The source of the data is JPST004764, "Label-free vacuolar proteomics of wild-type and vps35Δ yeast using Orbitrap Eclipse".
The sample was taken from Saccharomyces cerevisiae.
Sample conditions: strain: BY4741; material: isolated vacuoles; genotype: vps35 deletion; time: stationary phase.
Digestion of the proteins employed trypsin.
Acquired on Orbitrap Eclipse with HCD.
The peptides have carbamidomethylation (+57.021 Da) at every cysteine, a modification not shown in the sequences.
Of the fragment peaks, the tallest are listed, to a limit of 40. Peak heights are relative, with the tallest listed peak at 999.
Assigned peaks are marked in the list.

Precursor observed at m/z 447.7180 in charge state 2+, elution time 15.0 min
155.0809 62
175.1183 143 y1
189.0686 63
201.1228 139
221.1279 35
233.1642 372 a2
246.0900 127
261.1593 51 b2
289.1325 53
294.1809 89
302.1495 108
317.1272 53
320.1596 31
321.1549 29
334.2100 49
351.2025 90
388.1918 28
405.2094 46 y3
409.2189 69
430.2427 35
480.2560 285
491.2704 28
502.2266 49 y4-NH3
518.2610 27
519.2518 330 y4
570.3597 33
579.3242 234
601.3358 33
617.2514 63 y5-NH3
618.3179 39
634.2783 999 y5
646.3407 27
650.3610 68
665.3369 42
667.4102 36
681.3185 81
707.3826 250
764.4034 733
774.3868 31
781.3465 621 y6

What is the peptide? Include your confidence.
LFDNTER
Probability correct: 0.99
Further peaks fit a co-eluting peptide: MGGAVAAYR [z=2] - b2 189.07, b3 246.09, b4 317.13, y3 409.22, y4 480.26, y5 579.32, y6 650.36, y7 707.38, y8 764.40